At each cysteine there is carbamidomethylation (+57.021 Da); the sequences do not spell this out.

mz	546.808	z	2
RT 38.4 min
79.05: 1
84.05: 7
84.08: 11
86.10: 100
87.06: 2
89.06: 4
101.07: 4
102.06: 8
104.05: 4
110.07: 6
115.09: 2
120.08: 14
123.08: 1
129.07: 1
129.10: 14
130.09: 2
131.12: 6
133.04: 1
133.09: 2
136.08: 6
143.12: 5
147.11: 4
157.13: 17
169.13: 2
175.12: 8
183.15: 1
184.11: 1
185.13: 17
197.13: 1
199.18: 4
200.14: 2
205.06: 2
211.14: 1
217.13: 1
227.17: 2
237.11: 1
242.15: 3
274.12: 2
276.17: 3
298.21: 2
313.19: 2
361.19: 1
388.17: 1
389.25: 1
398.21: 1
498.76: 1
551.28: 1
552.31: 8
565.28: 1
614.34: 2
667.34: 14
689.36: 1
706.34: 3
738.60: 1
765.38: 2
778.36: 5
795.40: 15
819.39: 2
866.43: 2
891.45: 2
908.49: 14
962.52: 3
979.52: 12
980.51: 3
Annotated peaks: 175.12 y1 +R, 276.17 y2 +T, 389.25 y3 +L, 552.31 y4 +Y, 667.34 y5 +D, 795.40 y6 +Q, 398.21 y6++, 908.49 y7 +L, 979.52 y8 +A, 185.13 b2 +IA, 298.21 b3 +L, 157.13 a2, 242.15 int. LQ, 313.19 int. ALQ, 84.05 Q-NH3 immonium, 86.10 L/I immonium, 101.07 Q immonium, 136.08 Y immonium
Rank 1: IALQDYLTR, 99%
Modifications: none; Formula: C49H81N13O15; Monoisotopic mass: 1091.5975 Da; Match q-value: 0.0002; Protein's organism: Anaerostipes caccae

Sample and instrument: Species in the dataset: Anaerostipes caccae and Pseudoramibacter alactolyticus. Conditions of this sample: material: cells; time: mid-exponential phase. The proteins had been digested by trypsin. MS2 spectra: HCD, acquired on Q Exactive.